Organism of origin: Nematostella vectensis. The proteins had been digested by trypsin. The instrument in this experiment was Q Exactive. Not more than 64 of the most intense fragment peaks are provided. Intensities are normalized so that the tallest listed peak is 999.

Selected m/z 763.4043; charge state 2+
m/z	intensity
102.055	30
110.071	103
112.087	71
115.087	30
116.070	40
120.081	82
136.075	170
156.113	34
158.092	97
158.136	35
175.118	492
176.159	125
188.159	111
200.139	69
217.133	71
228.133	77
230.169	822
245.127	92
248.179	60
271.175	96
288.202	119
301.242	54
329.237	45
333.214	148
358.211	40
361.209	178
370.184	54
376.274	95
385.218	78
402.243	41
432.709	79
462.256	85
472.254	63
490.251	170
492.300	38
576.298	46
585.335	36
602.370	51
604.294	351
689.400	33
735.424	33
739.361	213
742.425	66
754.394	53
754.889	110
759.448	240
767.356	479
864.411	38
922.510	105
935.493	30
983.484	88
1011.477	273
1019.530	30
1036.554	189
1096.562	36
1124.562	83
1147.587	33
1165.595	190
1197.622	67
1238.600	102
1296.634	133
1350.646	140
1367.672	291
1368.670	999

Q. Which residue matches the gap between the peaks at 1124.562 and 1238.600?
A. Between the peaks lies a gap of 114.038, matching asparagine (N), for which the residue mass is 114.043.

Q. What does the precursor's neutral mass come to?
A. Computed: 1524.794 Da. Method: (m/z − 1.00728) × 2.

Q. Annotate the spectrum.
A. 175.118 y1 +R; 288.202 y2 +L; 402.243 y3 +N; 759.448 y6 +PFL; 922.510 y7 +Y; 1036.554 y8 +N; 1165.595 y9 +E; 361.209 b1 +[TMT6plex]-M; 490.251 b2 +E; 604.294 b3 +N; 767.356 b4 +Y; 864.411 b5 +P; 1011.477 b6 +F; 1124.562 b7 +L; 1238.600 b8 +N; 158.092 y1-NH3; 271.175 y2-NH3; 385.218 y3-NH3; 742.425 y6-NH3; 1019.530 y8-NH3; 1147.587 y9-H2O; 333.214 a1; 462.256 a2; 576.298 a3; 739.361 a4; 983.484 a6; 1096.562 a7; 754.394 prec-H2O++; 754.889 prec-NH3++; 200.139 internal LN-CO; 217.133 internal PF-CO; 228.133 internal LN; 245.127 internal PF; 358.211 internal PFL; 472.254 internal PFLN; 585.335 internal PFLNL; 102.055 imm. E; 112.087 imm. R-NH3; 120.081 imm. F; 136.075 imm. Y; 230.169 intact tag

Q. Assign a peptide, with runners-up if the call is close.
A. [TMT6plex]-MENYPFLNLR (99%)

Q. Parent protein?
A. Ion transport domain-containing protein (NEMVEDRAFT_v1g232965, A7SB72), residues 616 to 625.

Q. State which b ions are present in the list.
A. b1, b2, b3, b4, b5, b6, b7 and b8.

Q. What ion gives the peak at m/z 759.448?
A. What appears at m/z 759.448 is y6, namely the last 6 residues (PFLNLR), charge 1+.

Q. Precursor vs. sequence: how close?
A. Error in ppm: -1.4 (calculated m/z 763.4054).